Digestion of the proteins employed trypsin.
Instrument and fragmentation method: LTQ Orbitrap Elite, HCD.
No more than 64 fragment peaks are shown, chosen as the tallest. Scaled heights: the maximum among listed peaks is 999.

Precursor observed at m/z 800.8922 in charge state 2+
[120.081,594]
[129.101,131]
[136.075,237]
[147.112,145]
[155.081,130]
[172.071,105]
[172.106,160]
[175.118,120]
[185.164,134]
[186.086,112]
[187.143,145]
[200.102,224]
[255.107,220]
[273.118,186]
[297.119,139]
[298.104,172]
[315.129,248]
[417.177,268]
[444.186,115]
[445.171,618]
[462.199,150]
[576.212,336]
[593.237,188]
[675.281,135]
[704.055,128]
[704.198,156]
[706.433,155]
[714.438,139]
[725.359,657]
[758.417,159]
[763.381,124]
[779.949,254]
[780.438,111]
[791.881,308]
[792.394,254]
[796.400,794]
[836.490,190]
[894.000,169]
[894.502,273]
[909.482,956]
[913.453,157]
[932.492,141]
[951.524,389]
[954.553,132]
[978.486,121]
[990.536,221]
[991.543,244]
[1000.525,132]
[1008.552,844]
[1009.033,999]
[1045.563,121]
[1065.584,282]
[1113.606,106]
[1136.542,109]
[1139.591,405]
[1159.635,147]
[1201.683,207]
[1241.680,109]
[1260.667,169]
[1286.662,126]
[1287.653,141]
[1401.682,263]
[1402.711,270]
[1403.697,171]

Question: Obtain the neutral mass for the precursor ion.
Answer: Neutral mass = 2 × (m/z − 1.00728) = 1599.770 Da.

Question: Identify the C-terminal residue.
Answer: The residue is lysine (K).

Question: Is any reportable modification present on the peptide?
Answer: Yes. Present: carbamidomethylation on C11.

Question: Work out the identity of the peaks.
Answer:
m/z 147.112: y1
m/z 725.359: y6
m/z 796.400: y7
m/z 909.482: y8
m/z 1008.552: y9
m/z 1139.591: y10
m/z 1286.662: y11
m/z 1401.682: y12
m/z 200.102: b2
m/z 315.129: b3
m/z 462.199: b4
m/z 593.237: b5
m/z 129.101: y1-H2O
m/z 990.536: y9-H2O
m/z 297.119: b3-H2O
m/z 298.104: b3-NH3
m/z 444.186: b4-H2O
m/z 445.171: b4-NH3
m/z 576.212: b5-NH3
m/z 675.281: b6-NH3
m/z 172.106: a2
m/z 791.881: p-H2O²⁺
m/z 120.081: immonium F
m/z 991.543: y9-H2O isotope

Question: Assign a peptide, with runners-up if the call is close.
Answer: QADFMVIAGTC(cam)FIK
Assignment confidence: high, 99%

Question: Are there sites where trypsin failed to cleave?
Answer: No, none.